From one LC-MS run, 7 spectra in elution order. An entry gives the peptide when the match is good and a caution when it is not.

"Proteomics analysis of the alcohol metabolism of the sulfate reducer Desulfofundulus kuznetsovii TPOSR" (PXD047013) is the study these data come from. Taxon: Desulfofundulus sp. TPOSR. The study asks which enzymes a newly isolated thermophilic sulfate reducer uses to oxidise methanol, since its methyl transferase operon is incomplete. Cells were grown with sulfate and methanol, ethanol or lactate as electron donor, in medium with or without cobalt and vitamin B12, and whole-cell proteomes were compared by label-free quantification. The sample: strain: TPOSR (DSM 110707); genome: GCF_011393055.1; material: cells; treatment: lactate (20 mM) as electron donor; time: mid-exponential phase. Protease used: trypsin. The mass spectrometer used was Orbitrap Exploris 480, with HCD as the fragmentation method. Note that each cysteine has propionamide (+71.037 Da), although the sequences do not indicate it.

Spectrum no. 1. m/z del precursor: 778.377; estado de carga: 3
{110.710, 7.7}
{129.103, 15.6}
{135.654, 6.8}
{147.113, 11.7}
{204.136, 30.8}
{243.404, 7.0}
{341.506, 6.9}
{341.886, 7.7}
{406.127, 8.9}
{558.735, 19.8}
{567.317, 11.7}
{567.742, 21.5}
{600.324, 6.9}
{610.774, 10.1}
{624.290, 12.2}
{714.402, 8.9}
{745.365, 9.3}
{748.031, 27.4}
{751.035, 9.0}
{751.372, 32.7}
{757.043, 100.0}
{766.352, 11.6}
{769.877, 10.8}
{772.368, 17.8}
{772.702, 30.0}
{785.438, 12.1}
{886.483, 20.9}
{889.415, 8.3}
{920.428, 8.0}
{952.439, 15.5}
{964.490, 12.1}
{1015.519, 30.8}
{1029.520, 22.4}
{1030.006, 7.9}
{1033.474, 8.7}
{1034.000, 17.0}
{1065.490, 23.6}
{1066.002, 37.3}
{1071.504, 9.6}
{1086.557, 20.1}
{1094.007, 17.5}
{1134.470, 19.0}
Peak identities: y1 = 147.113, y2 = 204.136, y6 = 714.402, y7 = 785.438, y8 = 886.483, y9 = 1015.519, y10 = 1086.557, y11++ = 600.324, y17++ = 964.490, b3 = 406.127, b9 = 1134.470, b9++ = 567.742, b10++ = 624.290, b16++ = 952.439, b18++ = 1065.490, b19++ = 1094.007, y1-H2O = 129.103, b9-H2O++ = 558.735, prec-CH4SO+++ = 757.043, prec-H2O+++ = 772.368, prec-NH3+++ = 772.702
Possible identities:
  M(+15.99)ED(+14.02)VERETNLAETARQPEGK (favoured, 70%)
  M(+15.99)E(+14.02)DVERETNLAETARQPEGK (outside chance, 20%)
Localization is not certain.
Observed mass: 2332.109 Da

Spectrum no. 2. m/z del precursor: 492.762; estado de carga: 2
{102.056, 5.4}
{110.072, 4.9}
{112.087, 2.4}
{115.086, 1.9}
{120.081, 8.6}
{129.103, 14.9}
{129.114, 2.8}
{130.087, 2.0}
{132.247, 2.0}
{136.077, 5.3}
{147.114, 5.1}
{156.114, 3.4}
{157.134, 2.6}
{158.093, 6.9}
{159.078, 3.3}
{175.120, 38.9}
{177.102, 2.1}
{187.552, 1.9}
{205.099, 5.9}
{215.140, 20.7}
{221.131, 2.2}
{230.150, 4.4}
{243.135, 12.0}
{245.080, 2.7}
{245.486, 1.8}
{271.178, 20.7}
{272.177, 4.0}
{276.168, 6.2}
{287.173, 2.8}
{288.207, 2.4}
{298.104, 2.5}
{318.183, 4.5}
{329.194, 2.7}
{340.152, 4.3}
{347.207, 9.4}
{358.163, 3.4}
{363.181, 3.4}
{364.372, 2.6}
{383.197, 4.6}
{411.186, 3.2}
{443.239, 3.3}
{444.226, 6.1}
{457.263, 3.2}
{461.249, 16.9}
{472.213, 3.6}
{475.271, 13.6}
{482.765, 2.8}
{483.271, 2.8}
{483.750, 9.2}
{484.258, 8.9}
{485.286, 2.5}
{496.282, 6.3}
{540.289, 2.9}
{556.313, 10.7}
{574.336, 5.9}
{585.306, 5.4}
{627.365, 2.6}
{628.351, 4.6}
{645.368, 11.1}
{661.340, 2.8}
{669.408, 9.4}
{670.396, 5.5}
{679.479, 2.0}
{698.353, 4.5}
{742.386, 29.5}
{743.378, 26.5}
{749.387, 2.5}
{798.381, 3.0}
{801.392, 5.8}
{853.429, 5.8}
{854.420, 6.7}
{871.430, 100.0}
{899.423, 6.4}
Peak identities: y1 = 175.120, y2 = 276.168, y3 = 347.207, y4 = 461.249, y5 = 574.336, y6 = 645.368, y7 = 742.386, y8 = 871.430, b2 = 243.135, b3 = 340.152, b4 = 411.186, y1-NH3 = 158.093, y3-H2O = 329.194, y4-H2O = 443.239, y4-NH3 = 444.226, y6-H2O = 627.365, y6-NH3 = 628.351, y7-NH3++ = 363.181, a2 = 215.140, a4 = 383.197, internal ED(-18.01)A = 298.104, imm(E) = 102.056, imm(R-NH3) = 112.087, imm(R) = 129.114
Possible identities:
  IED(-18.01)ALNATR (probable, 90%)
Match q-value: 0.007
Observed mass: 983.509 Da

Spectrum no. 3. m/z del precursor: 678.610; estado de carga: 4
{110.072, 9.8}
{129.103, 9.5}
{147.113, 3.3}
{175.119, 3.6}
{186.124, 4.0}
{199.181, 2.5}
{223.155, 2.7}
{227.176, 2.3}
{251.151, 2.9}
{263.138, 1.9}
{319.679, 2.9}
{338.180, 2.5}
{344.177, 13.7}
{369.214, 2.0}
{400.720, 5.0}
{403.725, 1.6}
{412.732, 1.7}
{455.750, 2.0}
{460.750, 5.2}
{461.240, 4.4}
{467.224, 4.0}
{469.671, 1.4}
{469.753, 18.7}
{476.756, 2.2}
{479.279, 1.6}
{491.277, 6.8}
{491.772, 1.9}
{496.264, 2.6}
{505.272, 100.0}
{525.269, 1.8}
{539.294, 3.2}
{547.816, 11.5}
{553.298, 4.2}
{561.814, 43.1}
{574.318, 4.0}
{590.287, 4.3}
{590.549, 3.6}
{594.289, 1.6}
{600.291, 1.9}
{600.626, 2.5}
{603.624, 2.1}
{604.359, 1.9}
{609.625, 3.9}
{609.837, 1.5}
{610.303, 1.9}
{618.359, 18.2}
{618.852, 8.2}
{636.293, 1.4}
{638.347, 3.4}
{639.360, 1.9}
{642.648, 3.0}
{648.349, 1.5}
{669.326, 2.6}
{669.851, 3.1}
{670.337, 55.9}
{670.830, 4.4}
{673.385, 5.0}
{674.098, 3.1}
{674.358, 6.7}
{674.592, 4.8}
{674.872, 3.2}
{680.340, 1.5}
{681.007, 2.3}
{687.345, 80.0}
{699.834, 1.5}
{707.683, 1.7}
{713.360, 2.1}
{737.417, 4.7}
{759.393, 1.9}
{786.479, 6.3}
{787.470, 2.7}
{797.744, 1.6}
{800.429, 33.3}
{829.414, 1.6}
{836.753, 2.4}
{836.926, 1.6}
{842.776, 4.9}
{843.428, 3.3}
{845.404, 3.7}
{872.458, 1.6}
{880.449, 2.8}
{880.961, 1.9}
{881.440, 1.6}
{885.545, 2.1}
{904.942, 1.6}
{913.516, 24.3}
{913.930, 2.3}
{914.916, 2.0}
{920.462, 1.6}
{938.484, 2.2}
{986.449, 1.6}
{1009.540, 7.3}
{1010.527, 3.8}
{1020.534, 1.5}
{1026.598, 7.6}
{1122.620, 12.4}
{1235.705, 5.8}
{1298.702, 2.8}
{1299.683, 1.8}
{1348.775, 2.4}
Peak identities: y1 = 147.113, y4 = 461.240, y5 = 574.318, y6 = 673.385, y7 = 786.479, y8 = 885.545, y12++ = 648.349, y16++ = 880.449, y22+++ = 842.776, b2 = 186.124, b4 = 479.279, b8++ = 476.756, b13++ = 759.393, b15++ = 845.404, b16++ = 913.930, b16+++ = 609.625, b17+++ = 642.648, b18+++ = 680.340, b19+++ = 713.360, y1-H2O = 129.103, b16-H2O++ = 904.942, prec-H2O++++ = 674.098, prec-NH3++++ = 674.358, imm(H) = 110.072
Possible identities:
  GKHRPQFTPH(+15.99)VDTGDHVIVINAEK (outside chance, 25%)
  GKHRPQFTP(+15.99)HVDTGDHVIVINAEK (outside chance, 15%)
Localization is not certain.
Observed mass: 2710.411 Da

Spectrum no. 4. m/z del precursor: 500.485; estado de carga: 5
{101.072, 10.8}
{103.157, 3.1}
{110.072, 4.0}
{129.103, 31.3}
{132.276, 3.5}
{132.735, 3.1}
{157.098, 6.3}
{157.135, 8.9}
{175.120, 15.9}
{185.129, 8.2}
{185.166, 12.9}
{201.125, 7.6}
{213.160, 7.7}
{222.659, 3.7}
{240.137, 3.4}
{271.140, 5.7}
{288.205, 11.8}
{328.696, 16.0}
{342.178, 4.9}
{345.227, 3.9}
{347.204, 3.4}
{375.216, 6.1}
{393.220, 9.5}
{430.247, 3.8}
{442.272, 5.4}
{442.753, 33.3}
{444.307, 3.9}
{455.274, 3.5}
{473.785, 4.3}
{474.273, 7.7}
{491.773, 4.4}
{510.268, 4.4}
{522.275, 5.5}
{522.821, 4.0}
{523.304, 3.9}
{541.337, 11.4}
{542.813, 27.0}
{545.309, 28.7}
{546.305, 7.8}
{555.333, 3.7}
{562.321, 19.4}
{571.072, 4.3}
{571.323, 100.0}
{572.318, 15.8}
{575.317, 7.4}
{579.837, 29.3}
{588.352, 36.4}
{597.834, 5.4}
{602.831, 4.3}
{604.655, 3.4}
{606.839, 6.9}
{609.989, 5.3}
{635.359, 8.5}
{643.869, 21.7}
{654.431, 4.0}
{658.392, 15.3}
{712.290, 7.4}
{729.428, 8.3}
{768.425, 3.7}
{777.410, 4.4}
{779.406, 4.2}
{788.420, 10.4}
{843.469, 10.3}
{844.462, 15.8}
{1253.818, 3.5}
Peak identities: y1 = 175.120, y2 = 288.205, y3 = 444.307, y3++ = 222.659, y5++ = 328.696, y6++ = 393.220, y7++ = 442.753, y9++ = 542.813, y10++ = 571.323, y11++ = 606.839, y17+++ = 609.989, b2 = 201.125, y10-H2O++ = 562.321, y11-H2O++ = 597.834, imm(Q) = 101.072, imm(H) = 110.072
Possible identities:
  SLKEVLGGHVHQAGSLVEPDRLR at M+1 (secure, 98%)
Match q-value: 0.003
Observed mass: 2497.389 Da (M+1 peak)

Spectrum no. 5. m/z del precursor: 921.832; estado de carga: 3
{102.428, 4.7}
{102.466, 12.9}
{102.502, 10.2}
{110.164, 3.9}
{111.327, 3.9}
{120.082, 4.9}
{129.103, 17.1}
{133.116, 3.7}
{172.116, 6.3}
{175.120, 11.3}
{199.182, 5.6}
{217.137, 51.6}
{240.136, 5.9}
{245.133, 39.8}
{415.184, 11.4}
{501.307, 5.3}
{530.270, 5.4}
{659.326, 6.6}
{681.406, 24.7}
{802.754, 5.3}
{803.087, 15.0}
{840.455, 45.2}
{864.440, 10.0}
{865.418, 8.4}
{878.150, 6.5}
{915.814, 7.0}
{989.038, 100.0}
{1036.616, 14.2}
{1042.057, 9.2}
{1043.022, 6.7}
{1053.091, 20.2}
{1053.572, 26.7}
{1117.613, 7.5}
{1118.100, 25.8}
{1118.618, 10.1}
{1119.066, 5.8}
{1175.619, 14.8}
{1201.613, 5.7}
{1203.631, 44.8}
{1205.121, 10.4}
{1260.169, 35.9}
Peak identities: y1 = 175.120, y7 = 681.406, y10 = 1036.616, y18++ = 989.038, y19++ = 1053.091, y20++ = 1117.613, y22++ = 1203.631, y22+++ = 802.754, y23++ = 1260.169, y23+++ = 840.455, y24+++ = 878.150, b2 = 245.133, b5 = 530.270, b15++ = 864.440, b20++ = 1119.066, b21++ = 1175.619, a2 = 217.137, prec-H2O+++ = 915.814, internal PAA = 240.136, internal IGDE = 415.184
Possible identities:
  MIIGDEKP(+15.99)ITCRPADLLEPGLPAAR (outside chance, 20%)
  MIIGDEKPITCRP(+15.99)ADLLEPGLPAAR (outside chance, 20%)
Localization is not certain.
Observed mass: 2762.474 Da

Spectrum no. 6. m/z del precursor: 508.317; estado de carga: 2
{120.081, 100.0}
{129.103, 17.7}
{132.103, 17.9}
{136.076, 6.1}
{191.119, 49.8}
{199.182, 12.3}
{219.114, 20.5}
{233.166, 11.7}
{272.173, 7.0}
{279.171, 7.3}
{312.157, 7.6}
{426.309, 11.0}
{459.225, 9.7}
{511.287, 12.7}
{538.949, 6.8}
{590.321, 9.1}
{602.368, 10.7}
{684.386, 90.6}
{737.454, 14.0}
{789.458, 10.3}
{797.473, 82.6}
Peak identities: none
Possible identities: no confident match
Observed mass: 1014.619 Da

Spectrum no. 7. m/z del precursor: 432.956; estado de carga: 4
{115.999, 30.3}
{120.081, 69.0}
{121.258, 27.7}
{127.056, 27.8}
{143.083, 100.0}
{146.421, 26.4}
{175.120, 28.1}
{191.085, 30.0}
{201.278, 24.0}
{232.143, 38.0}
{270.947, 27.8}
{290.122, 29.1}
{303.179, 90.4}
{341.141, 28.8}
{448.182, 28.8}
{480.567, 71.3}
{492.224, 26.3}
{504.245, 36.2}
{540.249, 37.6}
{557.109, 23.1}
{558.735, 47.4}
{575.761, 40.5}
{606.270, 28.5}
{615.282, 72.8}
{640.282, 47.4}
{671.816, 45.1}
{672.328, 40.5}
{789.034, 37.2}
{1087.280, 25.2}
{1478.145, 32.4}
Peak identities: y1 = 175.120, y2 = 232.143, y3 = 303.179, y10++ = 558.735, y11++ = 615.282, y12++ = 671.816, b3 = 290.122, y11-H2O++ = 606.270, a2 = 191.085, imm(F) = 120.081
Possible identities:
  SMAPIIDELAAEFAGR with a calcium ion in place of two protons (+37.947 Da) (unlocalised) (uncertain, 40%)
Observed mass: 1727.795 Da